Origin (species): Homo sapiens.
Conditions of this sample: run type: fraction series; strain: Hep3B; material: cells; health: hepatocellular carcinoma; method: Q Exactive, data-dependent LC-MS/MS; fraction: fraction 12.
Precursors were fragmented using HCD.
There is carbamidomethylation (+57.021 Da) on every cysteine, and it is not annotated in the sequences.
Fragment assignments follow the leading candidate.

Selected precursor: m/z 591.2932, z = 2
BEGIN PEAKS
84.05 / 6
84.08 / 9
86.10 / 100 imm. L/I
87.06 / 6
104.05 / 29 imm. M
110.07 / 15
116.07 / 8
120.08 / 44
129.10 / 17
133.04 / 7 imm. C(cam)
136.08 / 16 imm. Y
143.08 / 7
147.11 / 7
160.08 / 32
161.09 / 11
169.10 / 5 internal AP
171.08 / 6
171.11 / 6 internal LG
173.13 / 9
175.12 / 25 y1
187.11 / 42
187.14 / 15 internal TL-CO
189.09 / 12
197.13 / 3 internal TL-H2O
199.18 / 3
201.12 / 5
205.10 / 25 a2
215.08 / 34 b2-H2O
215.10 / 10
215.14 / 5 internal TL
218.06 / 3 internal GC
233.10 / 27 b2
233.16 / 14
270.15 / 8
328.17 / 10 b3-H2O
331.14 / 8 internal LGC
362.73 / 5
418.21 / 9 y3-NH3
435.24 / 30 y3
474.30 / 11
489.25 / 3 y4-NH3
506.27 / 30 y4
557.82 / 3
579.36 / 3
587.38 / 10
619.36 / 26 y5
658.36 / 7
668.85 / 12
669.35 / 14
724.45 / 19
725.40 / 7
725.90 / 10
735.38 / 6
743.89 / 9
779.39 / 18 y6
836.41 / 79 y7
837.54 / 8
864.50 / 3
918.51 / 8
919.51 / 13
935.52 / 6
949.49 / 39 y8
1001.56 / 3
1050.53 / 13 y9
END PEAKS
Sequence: MTLGCLAPYR
Estimated confidence: high
PTMs: only the fixed ones; Chemical formula: C51H84N14O14S2; Calculated monoisotopic mass: 1180.5733 Da; Error: -1.2 ppm; Source protein: N-alpha-acetyltransferase 50 (NAA50, Q9GZZ1); Taxon: Homo sapiens; Observed mass: 1180.572 Da